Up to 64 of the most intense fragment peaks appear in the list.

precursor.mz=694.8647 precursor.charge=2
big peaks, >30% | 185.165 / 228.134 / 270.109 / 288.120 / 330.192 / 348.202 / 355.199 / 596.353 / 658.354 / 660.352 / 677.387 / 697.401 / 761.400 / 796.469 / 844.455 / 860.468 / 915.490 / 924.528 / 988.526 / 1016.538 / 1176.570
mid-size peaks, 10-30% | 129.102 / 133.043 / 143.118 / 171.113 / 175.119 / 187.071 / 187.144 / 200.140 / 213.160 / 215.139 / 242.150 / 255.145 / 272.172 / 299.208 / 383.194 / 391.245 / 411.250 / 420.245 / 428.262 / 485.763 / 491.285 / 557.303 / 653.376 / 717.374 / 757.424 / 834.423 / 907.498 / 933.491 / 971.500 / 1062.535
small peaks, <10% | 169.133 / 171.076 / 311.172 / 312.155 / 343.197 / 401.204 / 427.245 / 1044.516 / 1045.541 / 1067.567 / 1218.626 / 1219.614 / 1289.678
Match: ADTIQVTPQM[+15.9949]LR
Reliability: 75%
Alternative assignments: VLC[+57.0215]TASVTEGVPR (prob. 5%); something else (prob. 20%)
Identified fragments for the leading candidate:
y1 175.12
b2 187.07
b3-H2O 270.11
b3 288.12
internal TIQ 343.20
b4-H2O 383.19
b4 401.20
y8-H2O 2+ 485.76
y5-CH4SO 596.35
y5 660.35
y6-CH4SO 697.40
y6 761.40
y7-CH4SO 796.47
y7 860.47
y8-CH4SO 924.53
y8-NH3 971.50
y8 988.53

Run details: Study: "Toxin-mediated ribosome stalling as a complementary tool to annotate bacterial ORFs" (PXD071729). The sample under study is from Mycobacterium tuberculosis H37Rv. Peptides were produced with trypsin as the protease. Instrument | Orbitrap Eclipse.